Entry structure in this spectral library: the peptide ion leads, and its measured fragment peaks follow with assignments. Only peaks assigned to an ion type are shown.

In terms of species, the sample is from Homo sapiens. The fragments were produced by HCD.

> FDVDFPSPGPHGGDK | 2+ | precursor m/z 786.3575
110.0718 27 imm. H
120.0811 51 imm. F
129.1025 35 y1-H2O
130.0864 12 y1-NH3
147.1129 19 y1
215.1019 7 internal-DV
235.1059 16 a2
263.1027 44 b2
330.1300 11 internal-DVD
362.1694 8 b3
477.1983 29 b4
548.2638 7 y11++
596.2747 11 a5
624.2645 8 b5
764.3679 55 y8
851.4019 17 y9
930.4473 11 y10-H2O
948.4542 100 y10
1095.5240 25 y11
1210.5513 17 y12
Reliability: 0.99

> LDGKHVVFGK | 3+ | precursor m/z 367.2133
120.0806 25 imm. F
129.1021 100 y1-H2O
130.0861 25 y1-NH3
147.1128 34 y1
186.1236 23 y2-H2O
201.1232 13 a2
204.1341 51 y2
272.1714 11 y7+++
336.2026 15 internal-HVV
343.7025 25 y6++
351.2023 47 y3
436.2558 14 y8++
438.2091 8 internal-DGKH
450.2699 29 y4
533.2830 12 b5-H2O
549.3389 20 y5
686.3976 31 y6
Reliability: 0.99

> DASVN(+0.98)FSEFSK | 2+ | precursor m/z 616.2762
120.0812 6 imm. F
129.1026 9 y1-H2O
130.0862 3 y1-NH3
147.1130 4 y1
159.0767 29 a2
159.1130 22 internal-SV-CO
169.0613 3 b2-H2O
187.0716 26 b2
187.1077 10 internal-SV
234.1450 6 y2
235.1079 3 internal-FS
256.0930 53 b3-H2O
274.1035 23 b3
345.1765 2 a4
355.1614 21 b4-H2O
373.1728 2 b4
381.2139 8 y3
510.2571 4 y4
597.2884 20 y5
744.3549 15 y6
841.3688 4 y7-H2O
859.3842 100 y7
958.4518 19 y8
1045.4855 14 y9
Reliability: 0.99

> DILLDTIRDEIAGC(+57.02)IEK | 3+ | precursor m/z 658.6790
147.1128 10 y1
157.1334 4 internal-IA-CO
185.1284 4 internal-IA
199.1805 8 internal-IL-CO
201.1232 100 a2
227.1751 4 internal-IL
229.1180 44 b2
258.1444 9 y2-H2O
276.1553 9 y2
342.2022 20 b3
389.2384 4 y3
606.2894 10 y5
652.3307 4 y11++
677.3271 13 y6
702.8600 19 y12++
760.3744 50 y13++
790.4128 5 y7
808.4046 4 y14-NH3++
816.9163 65 y14++
873.4585 83 y15++
Reliability: 0.99